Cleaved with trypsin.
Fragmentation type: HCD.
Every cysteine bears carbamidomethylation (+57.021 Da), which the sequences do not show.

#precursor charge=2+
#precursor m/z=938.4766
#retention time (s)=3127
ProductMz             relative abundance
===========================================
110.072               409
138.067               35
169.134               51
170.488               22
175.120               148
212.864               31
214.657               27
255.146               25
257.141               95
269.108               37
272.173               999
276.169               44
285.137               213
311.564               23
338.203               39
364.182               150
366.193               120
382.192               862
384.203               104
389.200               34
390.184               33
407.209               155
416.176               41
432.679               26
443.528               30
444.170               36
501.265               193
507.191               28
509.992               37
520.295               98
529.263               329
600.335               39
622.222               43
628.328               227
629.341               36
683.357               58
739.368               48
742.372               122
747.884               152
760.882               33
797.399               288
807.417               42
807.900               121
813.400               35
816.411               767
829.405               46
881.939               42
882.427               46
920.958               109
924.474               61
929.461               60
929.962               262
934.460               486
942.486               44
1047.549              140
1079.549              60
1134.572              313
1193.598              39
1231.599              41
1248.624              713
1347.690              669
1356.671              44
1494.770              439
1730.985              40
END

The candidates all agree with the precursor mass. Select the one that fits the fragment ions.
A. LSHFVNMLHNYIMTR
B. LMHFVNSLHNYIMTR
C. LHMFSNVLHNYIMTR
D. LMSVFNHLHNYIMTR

B (LMHFVNSLHNYIMTR). The counts of b and y ions that match are 14 for A, 24 for B, 20 for C and 15 for D.

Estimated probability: 99%
Annotation: Imm-H 110.072 | y1 175.120 | int. HF-CO 257.141 | int. MH 269.108 | y2 276.169 | int. HF 285.137 | b3-H2O 364.182 | b3 382.192 | int. HFV 384.203 | y3-H2O 389.200 | y3-NH3 390.184 | y3 407.209 | int. MHF 416.176 | a4 501.265 | y4 520.295 | b4 529.263 | a5 600.335 | b5 628.328 | y5 683.357 | y12-NH3^2+ 739.368 | b6 742.372 | y12^2+ 747.884 | y6 797.399 | y13-H2O^2+ 807.417 | y13-NH3^2+ 807.900 | y13^2+ 816.411 | b7 829.405 | y14^2+ 881.939 | b8-H2O 924.474 | precursor-H2O^2+ 929.461 | precursor-NH3^2+ 929.962 | y7 934.460 | b8 942.486 | y8 1047.549 | b9 1079.549 | y9 1134.572 | b10 1193.598 | y10-NH3 1231.599 | y10 1248.624 | y11 1347.690 | b11 1356.671 | y12 1494.770